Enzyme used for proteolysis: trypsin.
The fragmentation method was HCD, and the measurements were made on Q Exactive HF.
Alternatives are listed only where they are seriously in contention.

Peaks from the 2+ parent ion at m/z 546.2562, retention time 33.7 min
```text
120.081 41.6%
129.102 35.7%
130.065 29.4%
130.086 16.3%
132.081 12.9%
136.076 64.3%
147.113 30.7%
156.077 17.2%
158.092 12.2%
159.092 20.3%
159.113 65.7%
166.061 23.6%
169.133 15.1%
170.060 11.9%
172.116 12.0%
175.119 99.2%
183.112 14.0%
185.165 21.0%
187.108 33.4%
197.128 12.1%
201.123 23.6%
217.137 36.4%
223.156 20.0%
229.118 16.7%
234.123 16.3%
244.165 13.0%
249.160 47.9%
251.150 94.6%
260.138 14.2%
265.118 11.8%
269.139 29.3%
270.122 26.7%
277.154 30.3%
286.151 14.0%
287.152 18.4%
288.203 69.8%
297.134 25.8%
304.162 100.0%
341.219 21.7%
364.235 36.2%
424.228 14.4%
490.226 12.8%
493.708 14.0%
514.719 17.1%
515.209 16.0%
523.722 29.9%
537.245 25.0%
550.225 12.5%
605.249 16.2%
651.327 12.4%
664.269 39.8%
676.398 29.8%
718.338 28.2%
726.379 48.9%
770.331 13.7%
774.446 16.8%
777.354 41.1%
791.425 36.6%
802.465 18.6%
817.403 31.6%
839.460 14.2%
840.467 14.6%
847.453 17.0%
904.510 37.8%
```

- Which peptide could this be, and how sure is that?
  QWLNMDER
Probability correct: 0.90

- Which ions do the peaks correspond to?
  158.092: y1-NH3 | 159.092: immonium W | 175.119: y1 | 286.151: y2-H2O | 287.152: a2 | 297.134: b2-H2O | 304.162: y2 | 537.245: precursor-H2O++ | 550.225: y4 | 664.269: y5 | 770.331: b6-H2O | 777.354: y6

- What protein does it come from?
  Activating signal cointegrator 1 complex subunit 3 (ASCC3, Q8N3C0), residues 1587 to 1594.

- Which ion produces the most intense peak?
  The signal at m/z 304.162 corresponds to y2, namely the last 2 residues (ER), charge 1+.

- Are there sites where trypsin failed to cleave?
  Count: 0.

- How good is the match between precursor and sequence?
  Referenced to the computed m/z of 546.2506, the error is +10.3 ppm.